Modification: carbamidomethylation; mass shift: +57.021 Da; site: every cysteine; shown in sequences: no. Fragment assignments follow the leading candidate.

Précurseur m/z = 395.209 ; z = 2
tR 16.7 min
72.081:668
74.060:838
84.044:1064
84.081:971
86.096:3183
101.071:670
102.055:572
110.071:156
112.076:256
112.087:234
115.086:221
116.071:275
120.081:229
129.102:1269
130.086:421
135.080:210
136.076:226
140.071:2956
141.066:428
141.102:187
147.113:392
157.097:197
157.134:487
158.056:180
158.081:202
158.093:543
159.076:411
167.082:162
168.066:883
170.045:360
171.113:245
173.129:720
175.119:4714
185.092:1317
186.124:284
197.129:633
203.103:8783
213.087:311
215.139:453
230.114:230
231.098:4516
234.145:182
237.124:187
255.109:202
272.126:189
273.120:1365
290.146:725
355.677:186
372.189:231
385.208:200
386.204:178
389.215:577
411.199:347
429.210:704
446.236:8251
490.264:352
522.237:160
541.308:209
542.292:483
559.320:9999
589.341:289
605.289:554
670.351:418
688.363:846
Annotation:
175.119 y1+
290.146 y2+
389.215 y3+
446.236 y4+
559.320 y5+
688.363 y6+
231.098 b2+
158.093 y1-NH3+
273.120 y2-NH3+
372.189 y3-NH3+
429.210 y4-NH3+
541.308 y5-H2O+
542.292 y5-NH3+
670.351 y6-H2O+
213.087 b2-H2O+
74.060 a1+
203.103 a2+
386.204 precursor-H2O++
129.102 int. GV-CO
157.097 int. GV
171.113 int. IG
272.126 int. GVD
385.208 int. IGVD
72.081 imm. V
84.044 imm. E-H2O
86.096 imm. L/I
102.055 imm. E
112.087 imm. R-NH3
Candidates:
* TEIGVDR [very high]
Elemental formula: C32H56N10O13; Theoretical neutral mass: 788.4028 Da; Explained intensity: 76%; Backbone bonds with an ion: 6 of 6; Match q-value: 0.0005; Stretches of unproven order: none

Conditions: This one is from Lathyrus oleraceus. Sample conditions: material: chloroplast membrane fraction; extract: sucrose gradient membrane fraction, in-gel tryptic digest. Protein digestion was performed with trypsin. The spectra were recorded on Orbitrap Eclipse.